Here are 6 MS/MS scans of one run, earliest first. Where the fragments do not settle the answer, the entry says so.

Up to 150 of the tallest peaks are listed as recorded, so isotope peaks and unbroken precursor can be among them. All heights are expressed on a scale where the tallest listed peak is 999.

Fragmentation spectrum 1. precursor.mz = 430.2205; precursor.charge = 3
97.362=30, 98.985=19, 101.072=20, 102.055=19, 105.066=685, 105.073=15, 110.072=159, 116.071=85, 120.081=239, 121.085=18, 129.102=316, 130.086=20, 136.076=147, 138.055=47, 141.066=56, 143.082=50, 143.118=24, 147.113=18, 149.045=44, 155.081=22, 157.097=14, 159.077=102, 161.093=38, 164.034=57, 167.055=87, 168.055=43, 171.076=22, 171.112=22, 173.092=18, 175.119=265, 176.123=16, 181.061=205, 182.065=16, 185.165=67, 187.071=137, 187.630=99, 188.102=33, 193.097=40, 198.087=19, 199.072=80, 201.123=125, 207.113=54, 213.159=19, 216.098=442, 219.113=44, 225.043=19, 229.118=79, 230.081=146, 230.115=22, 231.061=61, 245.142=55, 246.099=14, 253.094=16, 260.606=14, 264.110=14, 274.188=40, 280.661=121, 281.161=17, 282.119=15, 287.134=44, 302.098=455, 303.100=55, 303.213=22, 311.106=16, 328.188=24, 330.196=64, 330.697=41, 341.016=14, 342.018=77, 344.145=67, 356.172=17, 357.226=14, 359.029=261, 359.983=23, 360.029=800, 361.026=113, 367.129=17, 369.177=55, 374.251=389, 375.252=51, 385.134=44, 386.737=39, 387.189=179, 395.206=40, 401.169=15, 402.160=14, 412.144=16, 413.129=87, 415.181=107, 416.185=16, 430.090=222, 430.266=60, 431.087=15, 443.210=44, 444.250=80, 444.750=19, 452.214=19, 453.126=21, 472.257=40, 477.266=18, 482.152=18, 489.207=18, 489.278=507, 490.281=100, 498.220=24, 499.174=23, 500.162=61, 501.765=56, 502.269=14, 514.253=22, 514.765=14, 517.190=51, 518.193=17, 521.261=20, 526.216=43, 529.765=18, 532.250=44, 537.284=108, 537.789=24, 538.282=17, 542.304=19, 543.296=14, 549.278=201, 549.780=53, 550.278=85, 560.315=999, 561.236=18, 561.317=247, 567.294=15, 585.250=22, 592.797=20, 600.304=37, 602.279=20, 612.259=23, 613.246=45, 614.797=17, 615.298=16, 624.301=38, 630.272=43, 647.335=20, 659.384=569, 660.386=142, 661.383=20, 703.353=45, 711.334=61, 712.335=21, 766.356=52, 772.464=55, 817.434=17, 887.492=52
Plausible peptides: no peptide assigned

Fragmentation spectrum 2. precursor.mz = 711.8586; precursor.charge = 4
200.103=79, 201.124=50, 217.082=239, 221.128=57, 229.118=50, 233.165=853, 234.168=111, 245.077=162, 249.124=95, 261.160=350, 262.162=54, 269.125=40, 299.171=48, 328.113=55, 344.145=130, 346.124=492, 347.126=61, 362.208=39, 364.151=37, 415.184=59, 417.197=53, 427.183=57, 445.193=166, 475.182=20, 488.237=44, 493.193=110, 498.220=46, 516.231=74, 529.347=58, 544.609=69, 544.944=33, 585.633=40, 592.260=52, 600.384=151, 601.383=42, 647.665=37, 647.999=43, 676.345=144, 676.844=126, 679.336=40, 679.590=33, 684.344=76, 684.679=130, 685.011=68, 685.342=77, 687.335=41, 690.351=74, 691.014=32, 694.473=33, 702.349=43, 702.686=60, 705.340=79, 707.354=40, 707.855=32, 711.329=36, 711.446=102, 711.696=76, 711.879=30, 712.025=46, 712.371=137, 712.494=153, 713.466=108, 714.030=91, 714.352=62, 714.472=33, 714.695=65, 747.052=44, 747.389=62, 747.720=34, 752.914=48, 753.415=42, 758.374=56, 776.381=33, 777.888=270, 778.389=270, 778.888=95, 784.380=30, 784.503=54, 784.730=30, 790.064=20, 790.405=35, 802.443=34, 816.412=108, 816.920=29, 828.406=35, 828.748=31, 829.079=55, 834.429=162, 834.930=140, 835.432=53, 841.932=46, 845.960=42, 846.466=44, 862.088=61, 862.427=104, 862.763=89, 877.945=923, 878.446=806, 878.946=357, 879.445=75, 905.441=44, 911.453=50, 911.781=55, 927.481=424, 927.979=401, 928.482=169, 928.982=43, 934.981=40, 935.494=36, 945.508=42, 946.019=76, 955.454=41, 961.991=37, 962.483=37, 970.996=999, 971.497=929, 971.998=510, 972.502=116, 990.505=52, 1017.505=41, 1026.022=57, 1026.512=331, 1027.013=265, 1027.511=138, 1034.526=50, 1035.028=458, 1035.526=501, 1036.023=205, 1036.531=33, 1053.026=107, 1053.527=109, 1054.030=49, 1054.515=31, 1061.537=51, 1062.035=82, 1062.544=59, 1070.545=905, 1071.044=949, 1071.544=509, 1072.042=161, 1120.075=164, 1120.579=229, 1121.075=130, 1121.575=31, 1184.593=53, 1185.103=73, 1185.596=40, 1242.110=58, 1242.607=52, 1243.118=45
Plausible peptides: unidentified

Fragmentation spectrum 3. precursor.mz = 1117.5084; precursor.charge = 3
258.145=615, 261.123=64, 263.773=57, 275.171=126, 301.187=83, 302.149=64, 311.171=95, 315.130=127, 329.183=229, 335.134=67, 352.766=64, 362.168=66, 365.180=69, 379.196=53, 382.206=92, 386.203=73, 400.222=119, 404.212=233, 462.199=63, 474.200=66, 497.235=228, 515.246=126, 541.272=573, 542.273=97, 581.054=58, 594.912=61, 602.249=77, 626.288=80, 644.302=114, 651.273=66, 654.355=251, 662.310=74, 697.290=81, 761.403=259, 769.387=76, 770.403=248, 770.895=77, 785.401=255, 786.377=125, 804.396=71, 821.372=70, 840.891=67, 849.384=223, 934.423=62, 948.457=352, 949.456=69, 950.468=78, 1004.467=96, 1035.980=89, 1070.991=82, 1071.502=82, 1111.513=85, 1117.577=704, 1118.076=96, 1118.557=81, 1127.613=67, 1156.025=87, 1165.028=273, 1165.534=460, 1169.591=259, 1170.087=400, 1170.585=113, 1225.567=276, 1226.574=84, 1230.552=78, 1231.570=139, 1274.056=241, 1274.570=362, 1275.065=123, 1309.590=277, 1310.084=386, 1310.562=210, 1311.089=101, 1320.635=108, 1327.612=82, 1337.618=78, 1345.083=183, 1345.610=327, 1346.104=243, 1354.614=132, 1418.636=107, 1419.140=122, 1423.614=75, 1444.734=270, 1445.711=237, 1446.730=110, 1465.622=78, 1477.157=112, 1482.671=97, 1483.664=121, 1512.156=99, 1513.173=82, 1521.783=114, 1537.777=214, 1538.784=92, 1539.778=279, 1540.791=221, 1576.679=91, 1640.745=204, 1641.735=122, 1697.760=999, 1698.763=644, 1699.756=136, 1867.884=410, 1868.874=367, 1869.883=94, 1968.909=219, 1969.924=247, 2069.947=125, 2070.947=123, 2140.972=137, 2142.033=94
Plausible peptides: no peptide assigned

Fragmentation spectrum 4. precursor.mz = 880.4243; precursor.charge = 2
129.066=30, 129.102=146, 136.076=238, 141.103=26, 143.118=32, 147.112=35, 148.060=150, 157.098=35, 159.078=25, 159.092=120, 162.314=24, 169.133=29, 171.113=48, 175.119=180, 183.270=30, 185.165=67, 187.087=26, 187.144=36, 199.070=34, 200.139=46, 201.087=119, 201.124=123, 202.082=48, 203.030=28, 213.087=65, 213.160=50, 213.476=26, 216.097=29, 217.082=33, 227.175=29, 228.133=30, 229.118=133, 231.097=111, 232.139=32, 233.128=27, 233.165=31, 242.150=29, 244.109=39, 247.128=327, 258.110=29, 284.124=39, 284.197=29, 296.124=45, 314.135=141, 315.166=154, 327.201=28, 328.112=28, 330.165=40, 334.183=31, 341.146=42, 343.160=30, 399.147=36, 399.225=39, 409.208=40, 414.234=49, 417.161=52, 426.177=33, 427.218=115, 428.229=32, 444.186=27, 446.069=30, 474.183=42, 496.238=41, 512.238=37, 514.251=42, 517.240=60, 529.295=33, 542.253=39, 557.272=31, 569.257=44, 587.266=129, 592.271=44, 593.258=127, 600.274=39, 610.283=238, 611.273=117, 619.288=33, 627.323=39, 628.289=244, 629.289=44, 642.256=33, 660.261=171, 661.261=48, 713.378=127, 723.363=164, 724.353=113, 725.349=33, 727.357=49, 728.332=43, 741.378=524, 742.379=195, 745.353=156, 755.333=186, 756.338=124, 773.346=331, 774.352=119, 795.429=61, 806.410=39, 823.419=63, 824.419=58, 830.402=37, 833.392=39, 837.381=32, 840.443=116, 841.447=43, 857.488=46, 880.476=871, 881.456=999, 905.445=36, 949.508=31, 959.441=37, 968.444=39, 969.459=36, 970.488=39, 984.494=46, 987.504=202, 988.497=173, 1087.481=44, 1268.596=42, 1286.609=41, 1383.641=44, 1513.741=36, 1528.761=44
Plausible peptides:
* IDTEAGWPDTLSNLVE (confidence 0.90)
Formula: C77H118N18O29; Calculated monoisotopic mass: 1758.8312 Da; Share of listed intensity explained: 29%
Fragment matches: y1 (148.060), immonium W (159.092), a2 (201.124), b2 (229.118), y2 (247.128), int EAG (258.110), int PDT-18 (296.124), int PDT (314.135), int LSN (315.166), int NLV (327.201), b3 (330.165), int SNLV (414.234), int DTEA (417.161), int PDTL (427.218), int EAGW (444.186), b5-18 (512.238), int PDTLS (514.251), b6-18 (569.257), b6 (587.266), int PDTLSN (628.289), int PDTLSN+i (629.289), a7 (745.353), b7-18 (755.333), b7-18+i (756.338), b7 (773.346), b7+i (774.352), y9 (987.504)

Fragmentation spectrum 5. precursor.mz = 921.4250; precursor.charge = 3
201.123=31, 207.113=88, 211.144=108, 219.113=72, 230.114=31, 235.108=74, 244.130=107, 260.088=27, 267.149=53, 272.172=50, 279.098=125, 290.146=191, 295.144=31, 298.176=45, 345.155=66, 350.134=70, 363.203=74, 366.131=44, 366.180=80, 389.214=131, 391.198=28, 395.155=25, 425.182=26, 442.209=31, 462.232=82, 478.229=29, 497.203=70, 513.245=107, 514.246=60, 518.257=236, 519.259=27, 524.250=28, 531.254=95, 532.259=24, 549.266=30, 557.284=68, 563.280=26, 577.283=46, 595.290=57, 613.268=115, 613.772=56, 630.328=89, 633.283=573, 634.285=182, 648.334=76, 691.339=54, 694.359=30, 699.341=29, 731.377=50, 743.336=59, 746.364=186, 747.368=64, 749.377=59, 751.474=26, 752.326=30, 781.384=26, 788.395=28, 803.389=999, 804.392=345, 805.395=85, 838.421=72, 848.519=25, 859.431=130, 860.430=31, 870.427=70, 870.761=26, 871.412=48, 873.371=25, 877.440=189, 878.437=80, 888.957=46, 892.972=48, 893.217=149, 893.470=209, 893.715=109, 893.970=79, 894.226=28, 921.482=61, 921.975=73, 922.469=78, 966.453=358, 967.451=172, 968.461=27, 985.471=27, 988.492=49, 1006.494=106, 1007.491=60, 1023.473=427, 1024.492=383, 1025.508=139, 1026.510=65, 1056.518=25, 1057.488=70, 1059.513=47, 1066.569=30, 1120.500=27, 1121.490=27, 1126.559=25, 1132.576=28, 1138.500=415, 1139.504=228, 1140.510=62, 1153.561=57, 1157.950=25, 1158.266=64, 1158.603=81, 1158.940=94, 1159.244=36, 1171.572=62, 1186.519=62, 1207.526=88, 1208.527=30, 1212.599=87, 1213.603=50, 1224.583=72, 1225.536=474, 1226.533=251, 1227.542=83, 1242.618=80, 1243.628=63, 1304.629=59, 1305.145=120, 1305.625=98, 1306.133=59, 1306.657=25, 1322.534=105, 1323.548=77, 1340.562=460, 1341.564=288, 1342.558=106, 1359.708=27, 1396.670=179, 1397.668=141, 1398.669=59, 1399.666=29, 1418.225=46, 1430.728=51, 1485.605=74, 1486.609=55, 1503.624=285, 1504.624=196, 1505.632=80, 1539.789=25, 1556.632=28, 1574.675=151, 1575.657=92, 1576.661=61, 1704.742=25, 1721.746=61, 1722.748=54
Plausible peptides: no peptide assigned

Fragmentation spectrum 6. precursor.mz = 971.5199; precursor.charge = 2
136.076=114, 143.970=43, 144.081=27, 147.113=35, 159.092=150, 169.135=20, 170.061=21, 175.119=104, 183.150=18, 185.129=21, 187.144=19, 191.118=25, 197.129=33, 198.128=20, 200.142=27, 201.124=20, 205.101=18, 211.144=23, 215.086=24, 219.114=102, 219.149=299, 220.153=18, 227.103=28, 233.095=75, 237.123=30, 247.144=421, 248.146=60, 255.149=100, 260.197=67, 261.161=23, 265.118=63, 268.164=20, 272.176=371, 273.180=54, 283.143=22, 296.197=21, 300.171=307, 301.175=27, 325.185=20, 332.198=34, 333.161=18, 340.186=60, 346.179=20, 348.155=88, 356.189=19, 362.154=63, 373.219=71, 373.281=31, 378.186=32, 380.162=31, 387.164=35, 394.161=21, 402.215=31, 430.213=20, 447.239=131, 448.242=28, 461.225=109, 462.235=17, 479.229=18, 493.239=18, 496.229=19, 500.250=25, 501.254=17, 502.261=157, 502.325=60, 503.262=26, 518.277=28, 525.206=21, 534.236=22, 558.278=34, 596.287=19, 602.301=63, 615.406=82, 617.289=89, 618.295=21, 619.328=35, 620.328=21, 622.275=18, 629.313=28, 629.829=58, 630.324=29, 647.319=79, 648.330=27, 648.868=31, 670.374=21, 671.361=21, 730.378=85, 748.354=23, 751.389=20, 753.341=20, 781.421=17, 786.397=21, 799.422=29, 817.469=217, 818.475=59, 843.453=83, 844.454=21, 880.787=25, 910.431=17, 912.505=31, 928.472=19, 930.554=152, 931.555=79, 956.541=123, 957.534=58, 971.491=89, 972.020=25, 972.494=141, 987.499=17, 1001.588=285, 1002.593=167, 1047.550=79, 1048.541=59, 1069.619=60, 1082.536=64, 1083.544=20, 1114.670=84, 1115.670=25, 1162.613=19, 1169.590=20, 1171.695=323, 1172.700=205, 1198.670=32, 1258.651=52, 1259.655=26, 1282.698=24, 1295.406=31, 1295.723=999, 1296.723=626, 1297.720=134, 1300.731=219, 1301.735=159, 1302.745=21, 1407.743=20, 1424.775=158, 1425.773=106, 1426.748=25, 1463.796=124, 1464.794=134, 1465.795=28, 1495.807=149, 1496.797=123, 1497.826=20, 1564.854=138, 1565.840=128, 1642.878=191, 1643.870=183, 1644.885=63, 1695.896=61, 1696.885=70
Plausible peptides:
* VFMTYEGLALSDLELLK (confidence 0.99)
Formula: C90H144N18O27S; Calculated monoisotopic mass: 1941.0169 Da; Share of listed intensity explained: 35%
Fragment matches: immonium Y (136.076), y1 (147.113), a2 (219.149), a2+i (220.153), b2 (247.144), b2+i (248.146), y2 (260.197), int FMT-18 (362.154), y3 (373.281), b3 (378.186), int FMT (380.162), int TYE (394.161), b4-18 (461.225), b4 (479.229), y4 (502.325), int MTYE (525.206), y5 (615.406), y7 (817.469), y7+i (818.475), y8 (930.554), y8+i (931.555), y9 (1001.588), y9+i (1002.593), y10 (1114.670), y10+i (1115.670), y11 (1171.695), y11+i (1172.700), y12 (1300.731), y12+i (1301.735), y12+2i (1302.745), y13 (1463.796), y13+i (1464.794), y13+2i (1465.795), y14 (1564.854), y15 (1695.896), y15+i (1696.885)
Apparently also in the isolation window: WLFAEPEILILDEPTR (2+, m/z 971.52): y1 (175.119), b2 (300.171), y3 (373.219), b3 (447.239), y4 (502.261), b4 (518.277), y5 (617.289), b5 (647.319), y6 (730.378), y7 (843.453), y8 (956.541), y9 (1069.619), y10 (1198.670), y11 (1295.723), y13 (1495.807), y14 (1642.878)

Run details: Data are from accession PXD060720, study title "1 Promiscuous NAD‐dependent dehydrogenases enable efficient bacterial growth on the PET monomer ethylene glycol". This sample is of Paracoccus denitrificans SD1 origin. Conditions of this sample: material: cells. The peptides result from digestion with trypsin. Fragmentation by HCD; spectra measured on Orbitrap Exploris 480.